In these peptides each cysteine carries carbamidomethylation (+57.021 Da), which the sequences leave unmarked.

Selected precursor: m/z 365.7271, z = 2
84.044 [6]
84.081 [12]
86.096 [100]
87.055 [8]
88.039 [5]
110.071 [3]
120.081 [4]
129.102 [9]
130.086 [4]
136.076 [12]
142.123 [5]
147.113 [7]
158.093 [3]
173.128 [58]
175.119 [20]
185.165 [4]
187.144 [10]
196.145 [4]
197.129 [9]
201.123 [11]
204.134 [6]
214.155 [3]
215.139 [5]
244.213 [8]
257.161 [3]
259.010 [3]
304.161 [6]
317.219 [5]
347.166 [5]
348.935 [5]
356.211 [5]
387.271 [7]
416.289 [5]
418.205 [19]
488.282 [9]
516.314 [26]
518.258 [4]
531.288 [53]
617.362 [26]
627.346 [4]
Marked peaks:
84.081  Imm-K-NH3
86.096  Imm-L/I
87.055  Imm-N
129.102  y1-H2O
130.086  y1-NH3
147.113  y1
187.144  a2
197.129  b2-H2O
204.134  y2
215.139  b2
516.314  y5
617.362  y6
Likeliest peptide: LTVVNGK - strong, 90%
Modified residues: none; Chemical formula: C32H59N9O10; Precursor mass error: +1.6 ppm; Share of listed intensity explained: 44%; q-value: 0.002; Taxon: Entamoeba histolytica; Observed mass: 729.440 Da

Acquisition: Source organism: Entamoeba histolytica HM-1:IMSS. The protein sample was treated with trypsin for digestion. Acquisition was done on Orbitrap Fusion Lumos.